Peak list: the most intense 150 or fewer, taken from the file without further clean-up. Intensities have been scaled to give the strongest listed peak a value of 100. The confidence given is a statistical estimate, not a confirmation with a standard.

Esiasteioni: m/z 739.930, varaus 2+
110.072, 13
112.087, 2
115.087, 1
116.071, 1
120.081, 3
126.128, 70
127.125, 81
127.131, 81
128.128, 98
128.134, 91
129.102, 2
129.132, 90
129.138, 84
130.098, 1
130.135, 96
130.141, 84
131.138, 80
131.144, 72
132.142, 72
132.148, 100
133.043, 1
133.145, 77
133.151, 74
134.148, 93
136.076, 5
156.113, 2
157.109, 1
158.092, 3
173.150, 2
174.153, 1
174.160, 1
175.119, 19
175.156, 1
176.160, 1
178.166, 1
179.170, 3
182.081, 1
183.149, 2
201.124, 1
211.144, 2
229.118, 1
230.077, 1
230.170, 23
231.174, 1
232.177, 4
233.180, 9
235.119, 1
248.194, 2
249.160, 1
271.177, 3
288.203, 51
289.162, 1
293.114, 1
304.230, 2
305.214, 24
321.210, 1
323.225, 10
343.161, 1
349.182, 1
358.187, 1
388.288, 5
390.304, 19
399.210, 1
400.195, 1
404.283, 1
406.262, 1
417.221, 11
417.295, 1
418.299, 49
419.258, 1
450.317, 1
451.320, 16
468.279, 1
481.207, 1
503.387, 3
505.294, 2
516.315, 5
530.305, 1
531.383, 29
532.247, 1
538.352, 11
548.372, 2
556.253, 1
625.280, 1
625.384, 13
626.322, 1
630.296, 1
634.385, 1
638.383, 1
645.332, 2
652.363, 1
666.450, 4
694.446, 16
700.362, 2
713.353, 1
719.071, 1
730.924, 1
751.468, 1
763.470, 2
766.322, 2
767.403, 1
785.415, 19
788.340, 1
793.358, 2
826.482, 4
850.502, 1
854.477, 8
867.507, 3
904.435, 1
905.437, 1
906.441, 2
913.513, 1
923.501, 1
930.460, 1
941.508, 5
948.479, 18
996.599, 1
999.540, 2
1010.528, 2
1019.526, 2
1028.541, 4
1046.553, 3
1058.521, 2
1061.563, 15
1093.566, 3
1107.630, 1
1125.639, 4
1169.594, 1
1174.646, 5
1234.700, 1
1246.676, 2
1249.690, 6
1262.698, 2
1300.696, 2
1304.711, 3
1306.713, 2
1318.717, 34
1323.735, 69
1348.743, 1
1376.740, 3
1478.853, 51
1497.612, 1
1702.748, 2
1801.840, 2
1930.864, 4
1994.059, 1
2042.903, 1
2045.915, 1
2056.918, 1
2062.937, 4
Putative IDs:
1. (tmtpro)-LLYC(cam)SSK(tmtpro) (prob. 0.99)
PTMs: a TMTpro tag on the N-terminus, carbamidomethylation on C4 and a TMTpro tag on K7
Molecular formula: C54[13C]14H113N11[15N]4O18S
Matched intensity: 80%
Bond coverage: 6 of 6
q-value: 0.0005
Protein: Calpain-5-like (LOC103051404, A0A9F2NHM3)
Position in protein: 148-154
Taxon: Python bivittatus
Neutral mass: 1477.845 Da
Matched peaks:
mz,ion
126.128,reporter ion
127.125,reporter ion
127.131,reporter ion
128.128,reporter ion
128.134,reporter ion
129.132,reporter ion
129.138,reporter ion
130.135,reporter ion
130.141,reporter ion
131.138,reporter ion
131.144,reporter ion
132.142,reporter ion
132.148,reporter ion
133.043,C(cam) immonium
133.145,reporter ion
133.151,reporter ion
134.148,reporter ion
136.076,Y immonium
305.214,cleaved tag
390.304,a1
418.299,b1
451.320,y1
503.387,a2
531.383,b2
538.352,y2
625.384,y3
666.450,a3
694.446,b3
730.924,p-18^2
767.403,y4-18
785.415,y4
826.482,a4
854.477,b4
913.513,a5
923.501,b5-18
930.460,y5-18
941.508,b5
948.479,y5
1010.528,b6-18
1028.541,b6
1061.563,y6
1478.853,p

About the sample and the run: Sample: Python bivittatus. Sample details: material: heart ventricle tissue; mixed: pooled feeding timepoints (TMT multiplex). Cleavage enzyme: trypsin. The peptides were measured on Q Exactive HF-X. Charge deconvolution was applied to those fragments whose charge was readable.